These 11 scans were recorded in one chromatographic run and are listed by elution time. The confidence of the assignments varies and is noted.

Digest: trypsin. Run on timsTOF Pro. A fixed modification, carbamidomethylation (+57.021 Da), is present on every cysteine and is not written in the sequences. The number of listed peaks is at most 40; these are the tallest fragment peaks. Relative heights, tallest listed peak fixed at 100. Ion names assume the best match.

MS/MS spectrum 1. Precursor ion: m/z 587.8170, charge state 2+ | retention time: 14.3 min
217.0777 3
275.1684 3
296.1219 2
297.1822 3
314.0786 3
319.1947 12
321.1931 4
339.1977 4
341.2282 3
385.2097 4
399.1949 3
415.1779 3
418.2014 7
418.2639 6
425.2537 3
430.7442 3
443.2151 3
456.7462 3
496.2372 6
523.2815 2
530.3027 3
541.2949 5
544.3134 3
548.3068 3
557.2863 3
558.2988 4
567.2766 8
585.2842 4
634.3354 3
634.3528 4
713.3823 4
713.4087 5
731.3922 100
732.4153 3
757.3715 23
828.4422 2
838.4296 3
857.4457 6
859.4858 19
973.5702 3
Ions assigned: y3 at 319.1947 | y4 at 418.2639 | b5-18 at 523.2815 | y10^2+ at 530.3027 | b5 at 541.2949 | internal PSEVTA at 585.2842 | y6 at 634.3354 | y7-18 at 713.3823 | y7 at 731.3922 | b7 at 757.3715 | b8-18 at 838.4296 | y8 at 859.4858
Peptide call: DSLKPSEVTAK
Certainty: high, 99%
Formula: C50H87N13O19
From protein: Complement C5-like (LOC113080102, A0A6P6NJ04)

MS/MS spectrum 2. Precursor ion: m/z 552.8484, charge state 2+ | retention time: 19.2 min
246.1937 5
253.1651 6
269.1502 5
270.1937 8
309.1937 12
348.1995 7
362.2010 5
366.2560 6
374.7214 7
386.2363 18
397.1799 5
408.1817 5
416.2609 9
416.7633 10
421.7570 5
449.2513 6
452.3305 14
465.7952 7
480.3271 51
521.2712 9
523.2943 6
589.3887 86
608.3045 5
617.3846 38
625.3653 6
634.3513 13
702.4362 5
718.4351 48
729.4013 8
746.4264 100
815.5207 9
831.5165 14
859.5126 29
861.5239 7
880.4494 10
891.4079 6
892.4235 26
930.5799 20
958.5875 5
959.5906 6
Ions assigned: b2-17 at 253.1651 | b2 at 270.1937 | b5^2+ at 309.1937 | internal PLH at 348.1995 | a4 at 452.3305 | b4 at 480.3271 | a5 at 589.3887 | b5 at 617.3846 | y5 at 625.3653 | a6 at 718.4351 | b6-17 at 729.4013 | b6 at 746.4264 | a7 at 831.5165 | b7 at 859.5126 | a8 at 930.5799 | b8 at 958.5875 | b8 M+1 at 959.5906
Peptide call: LRPLHELVK
Certainty: high, 99%
Formula: C51H89N15O12

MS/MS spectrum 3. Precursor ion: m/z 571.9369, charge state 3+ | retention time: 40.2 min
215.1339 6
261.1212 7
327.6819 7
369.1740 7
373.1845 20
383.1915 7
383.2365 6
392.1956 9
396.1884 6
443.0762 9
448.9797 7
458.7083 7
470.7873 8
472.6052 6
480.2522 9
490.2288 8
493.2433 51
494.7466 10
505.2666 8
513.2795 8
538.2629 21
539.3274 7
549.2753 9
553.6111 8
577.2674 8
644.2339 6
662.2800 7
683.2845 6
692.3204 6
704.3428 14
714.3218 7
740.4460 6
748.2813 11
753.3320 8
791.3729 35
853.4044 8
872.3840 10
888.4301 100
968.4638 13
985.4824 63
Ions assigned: b2 at 261.1212 | internal PPSS at 369.1740 | y7^2+ at 396.1884 | y4 at 480.2522 | y9^2+ at 493.2433 | internal PPSSHA at 577.2674 | y6 at 704.3428 | y7 at 791.3729 | y8 at 888.4301 | y9 at 985.4824
Peptide call: YPASYFPPSSHAYAR
Certainty: fairly high, 90%
Formula: C81H108N20O22
From protein: Extracellular matrix protein 1-like (LOC113061992, A0A6P6LV18)

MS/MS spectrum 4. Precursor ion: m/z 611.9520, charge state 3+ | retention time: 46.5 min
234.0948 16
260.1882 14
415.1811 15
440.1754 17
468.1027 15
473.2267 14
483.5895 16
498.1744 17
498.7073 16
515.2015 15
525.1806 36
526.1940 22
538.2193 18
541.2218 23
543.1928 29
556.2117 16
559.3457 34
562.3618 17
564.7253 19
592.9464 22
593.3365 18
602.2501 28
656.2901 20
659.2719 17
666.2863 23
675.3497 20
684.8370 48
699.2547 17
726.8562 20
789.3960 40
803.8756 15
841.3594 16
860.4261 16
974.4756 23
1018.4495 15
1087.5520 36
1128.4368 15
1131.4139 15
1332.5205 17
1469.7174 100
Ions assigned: internal DGLE at 415.1811 | y5 at 559.3457 | y16^3+ at 592.9464 | y13^2+ at 684.8370 | y14-17^2+ at 726.8562 | y7 at 789.3960 | y8 at 860.4261 | y9 at 974.4756 | y10 at 1087.5520 | b13 at 1332.5205 | y14 at 1469.7174
Peptide call: GFCTGSHINADDGLEIK
Certainty: high, 99%
Formula: C77H120N22O28S
From protein: Fetuin-B-like (LOC113039726, A0A6P6J0J8)

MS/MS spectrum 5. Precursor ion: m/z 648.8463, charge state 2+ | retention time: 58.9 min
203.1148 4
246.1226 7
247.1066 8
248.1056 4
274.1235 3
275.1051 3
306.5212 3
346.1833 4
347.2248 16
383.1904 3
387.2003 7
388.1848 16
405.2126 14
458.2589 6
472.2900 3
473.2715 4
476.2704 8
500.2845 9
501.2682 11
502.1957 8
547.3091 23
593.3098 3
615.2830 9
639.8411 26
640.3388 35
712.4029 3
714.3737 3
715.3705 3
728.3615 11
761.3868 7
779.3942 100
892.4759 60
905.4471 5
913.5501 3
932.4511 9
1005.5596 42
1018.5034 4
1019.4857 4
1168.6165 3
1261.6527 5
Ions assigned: b2-17 at 275.1051 | y3 at 347.2248 | b3-18 at 387.2003 | b3-17 at 388.1848 | b3 at 405.2126 | y4-18 at 458.2589 | y4 at 476.2704 | b4-18 at 500.2845 | b4-17 at 501.2682 | y5 at 547.3091 | precursor-18^2+ at 639.8411 | precursor-17^2+ at 640.3388 | y7-18 at 761.3868 | y7 at 779.3942 | y8 at 892.4759 | b8-18 at 932.4511 | y9 at 1005.5596 | b9-18 at 1019.4857 | y10 at 1168.6165
Peptide call: QYLIMTAESIK
Certainty: high, 99%
Formula: C58H97N13O18S

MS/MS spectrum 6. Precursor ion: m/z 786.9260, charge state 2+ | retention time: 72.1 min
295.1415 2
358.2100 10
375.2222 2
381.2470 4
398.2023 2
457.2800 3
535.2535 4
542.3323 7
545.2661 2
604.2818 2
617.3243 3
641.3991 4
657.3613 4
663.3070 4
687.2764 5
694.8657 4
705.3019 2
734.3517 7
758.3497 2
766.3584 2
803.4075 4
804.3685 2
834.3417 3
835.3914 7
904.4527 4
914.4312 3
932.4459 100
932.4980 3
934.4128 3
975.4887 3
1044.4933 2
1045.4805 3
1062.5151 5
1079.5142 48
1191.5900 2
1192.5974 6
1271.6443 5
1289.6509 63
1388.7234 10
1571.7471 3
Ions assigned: internal PLF at 358.2100 | y3 at 375.2222 | b4 at 381.2470 | internal PTAQ at 398.2023 | internal VPLF at 457.2800 | y4 at 535.2535 | b6 at 641.3991 | y5 at 663.3070 | internal PTAQCE at 687.2764 | y12^2+ at 694.8657 | y6 at 734.3517 | y7 at 835.3914 | y8-18 at 914.4312 | y8 at 932.4459 | y9 at 1079.5142 | y10 at 1192.5974 | y11-18 at 1271.6443 | y11 at 1289.6509 | y12 at 1388.7234
Peptide call: LAVPLFPTAQCEVK
Certainty: high, 99%
Formula: C72H117N17O20S
From protein: Coagulation factor VIIi (f7i, A0A6P6NS66)
Apparently also in the isolation window: FFSQSATWIEAER, charge 2, m/z 786.38; its peaks: b2 at 295.1415 | y5 at 617.3243 | y7 at 904.4527 | y8 at 975.4887 | y9 at 1062.5151

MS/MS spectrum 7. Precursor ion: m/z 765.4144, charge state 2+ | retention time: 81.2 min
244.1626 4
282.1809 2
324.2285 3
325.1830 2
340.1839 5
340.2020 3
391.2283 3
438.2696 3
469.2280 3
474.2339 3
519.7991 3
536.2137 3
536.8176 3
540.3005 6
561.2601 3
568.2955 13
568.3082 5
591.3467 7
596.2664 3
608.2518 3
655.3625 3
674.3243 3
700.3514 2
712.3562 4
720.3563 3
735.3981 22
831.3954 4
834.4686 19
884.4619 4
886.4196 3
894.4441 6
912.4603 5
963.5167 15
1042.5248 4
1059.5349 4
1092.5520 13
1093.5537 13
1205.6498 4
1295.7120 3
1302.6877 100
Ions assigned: y2 at 244.1626 | internal LPI at 324.2285 | b3 at 325.1830 | internal PIE at 340.1839 | y3 at 391.2283 | b4 at 438.2696 | internal PIEE at 469.2280 | internal PIEEV at 568.2955 | y5 at 591.3467 | y7 at 735.3981 | y8 at 834.4686 | y9 at 963.5167 | y10 at 1092.5520 | y10 M+1 at 1093.5537 | y11 at 1205.6498 | y12 at 1302.6877
Peptide call: NLPIEEVGSSLFPK
Certainty: high, 99%
Formula: C70H112N16O22

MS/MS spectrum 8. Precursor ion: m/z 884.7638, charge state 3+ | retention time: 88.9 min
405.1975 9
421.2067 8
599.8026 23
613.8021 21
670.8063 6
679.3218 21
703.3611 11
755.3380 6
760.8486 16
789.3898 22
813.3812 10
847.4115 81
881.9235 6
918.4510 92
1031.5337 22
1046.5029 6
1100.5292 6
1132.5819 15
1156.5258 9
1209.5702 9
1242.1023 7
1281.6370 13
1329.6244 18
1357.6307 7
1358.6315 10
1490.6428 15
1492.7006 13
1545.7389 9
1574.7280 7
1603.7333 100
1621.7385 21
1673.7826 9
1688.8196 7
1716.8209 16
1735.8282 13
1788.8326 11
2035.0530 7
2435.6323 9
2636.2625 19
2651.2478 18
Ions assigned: y3 at 405.1975 | b10^2+ at 613.8021 | b11-17^2+ at 670.8063 | b11^2+ at 679.3218 | y6 at 703.3611 | b12^2+ at 760.8486 | y8 at 847.4115 | y9 at 918.4510 | y10 at 1031.5337 | y11 at 1132.5819 | b10-17 at 1209.5702 | b11 at 1357.6307 | b11 M+1 at 1358.6315 | b13-18 at 1603.7333 | b13 at 1621.7385 | b14-18 at 1716.8209 | b15-17 at 1788.8326
Peptide call: LGDYINWHNLMYTIAGSAQVEEK
Certainty: fairly high, 90%
Formula: C119H178N30O37S

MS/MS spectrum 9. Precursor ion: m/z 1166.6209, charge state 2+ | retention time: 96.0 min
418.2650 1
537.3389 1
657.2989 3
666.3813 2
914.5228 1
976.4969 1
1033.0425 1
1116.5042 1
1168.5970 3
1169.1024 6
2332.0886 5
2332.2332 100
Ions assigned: y4 at 418.2650 | b7 at 666.3813 | y18^2+ at 976.4969 | y19^2+ at 1033.0425 | precursor at 2332.2332
Peptide call: PGILLGDVFPNFEAETTIGTIK
Certainty: low, 60%

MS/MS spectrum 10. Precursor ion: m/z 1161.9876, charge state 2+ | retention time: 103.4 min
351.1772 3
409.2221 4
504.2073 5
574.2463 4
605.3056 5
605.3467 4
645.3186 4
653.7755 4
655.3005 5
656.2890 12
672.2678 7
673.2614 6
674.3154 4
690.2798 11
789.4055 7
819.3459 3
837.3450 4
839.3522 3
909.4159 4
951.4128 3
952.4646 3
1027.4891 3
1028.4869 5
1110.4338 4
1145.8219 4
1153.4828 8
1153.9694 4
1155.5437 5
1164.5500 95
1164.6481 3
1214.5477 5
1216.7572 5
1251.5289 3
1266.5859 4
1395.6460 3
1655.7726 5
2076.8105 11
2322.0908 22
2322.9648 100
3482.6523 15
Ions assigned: b5 at 504.2073 | y5 at 605.3056 | b7-18 at 672.2678 | b7 at 690.2798 | b8-18 at 819.3459 | b8 at 837.3450 | y9 at 1027.4891 | b11 at 1110.4338 | precursor-17^2+ at 1153.4828 | y12-18 at 1266.5859 | precursor at 2322.9648
Peptide call: DMGVTDAFSDAADFSGMTEEVK
Certainty: fairly high, 90%
Formula: C97H147N23O39S2

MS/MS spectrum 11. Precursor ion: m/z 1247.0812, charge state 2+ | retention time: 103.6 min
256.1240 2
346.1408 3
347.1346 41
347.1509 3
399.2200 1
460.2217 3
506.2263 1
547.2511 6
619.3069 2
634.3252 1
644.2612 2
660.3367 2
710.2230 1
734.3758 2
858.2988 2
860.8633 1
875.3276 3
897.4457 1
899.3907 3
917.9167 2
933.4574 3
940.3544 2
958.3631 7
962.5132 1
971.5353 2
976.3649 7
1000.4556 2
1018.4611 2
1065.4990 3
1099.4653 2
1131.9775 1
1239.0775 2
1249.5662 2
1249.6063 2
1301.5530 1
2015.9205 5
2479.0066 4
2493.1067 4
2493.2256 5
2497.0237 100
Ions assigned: y3 at 347.1346 | y4 at 460.2217 | y5 at 547.2511 | b5 at 644.2612 | y6 at 660.3367 | b7-17 at 858.2988 | b7 at 875.3276 | y8 at 933.4574 | b8-18 at 958.3631 | b8 at 976.3649 | b17-18 at 2015.9205
Peptide call: WNDLDCATPLNFICLISLPAC
Certainty: fairly high, 90%
Formula: C110H169N27O33S3